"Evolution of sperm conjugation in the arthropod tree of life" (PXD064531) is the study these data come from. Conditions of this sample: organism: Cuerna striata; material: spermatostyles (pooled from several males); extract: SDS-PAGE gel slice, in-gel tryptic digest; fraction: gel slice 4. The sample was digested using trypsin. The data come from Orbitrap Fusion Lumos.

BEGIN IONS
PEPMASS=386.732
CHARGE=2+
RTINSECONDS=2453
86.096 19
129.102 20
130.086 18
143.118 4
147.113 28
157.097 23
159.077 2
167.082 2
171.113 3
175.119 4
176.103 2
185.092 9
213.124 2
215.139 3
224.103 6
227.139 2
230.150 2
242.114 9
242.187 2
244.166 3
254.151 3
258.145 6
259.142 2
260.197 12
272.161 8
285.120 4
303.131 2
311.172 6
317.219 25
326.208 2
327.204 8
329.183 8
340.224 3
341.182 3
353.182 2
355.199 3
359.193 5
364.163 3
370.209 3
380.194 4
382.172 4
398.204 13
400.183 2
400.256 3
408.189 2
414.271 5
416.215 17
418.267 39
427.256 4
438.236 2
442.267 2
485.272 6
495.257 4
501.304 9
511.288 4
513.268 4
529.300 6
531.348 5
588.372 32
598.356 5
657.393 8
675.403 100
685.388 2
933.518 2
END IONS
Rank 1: PSGITGLK (confidence 99%)
Mods: none; Theoretical neutral mass: 771.4491 Da; Matched intensity: 77%; Bond coverage: 7 of 7; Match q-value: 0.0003; Measured neutral mass: 771.449 Da; Residues the ladder does not order: none
Annotation: y_7 675.40, y_4 418.27, y_6 588.37, y_1 147.11, y_3 317.22, a_2 157.10, y_1-H2O 129.10, Imm-L/I 86.10, y_1-NH3 130.09, y_2 260.20, b_2 185.09, b_3 242.11, a_4 327.20, y_7-H2O 657.39, int(GITG) 329.18, int(GIT) 272.16, b_3-H2O 224.10, int(SGI) 258.15, a_6 485.27, y_5 531.35, int(SGIT) 359.19, b_6 513.27, b_6-H2O 495.26, int(GI-CO) 143.12, int(GI) 171.11, y_4-H2O 400.26, int(GIT-H2O) 254.15, int(IT) 215.14, b_4 355.20, y_2-H2O 242.19, int(TG) 159.08, b_2-H2O 167.08, b_5-H2O 438.24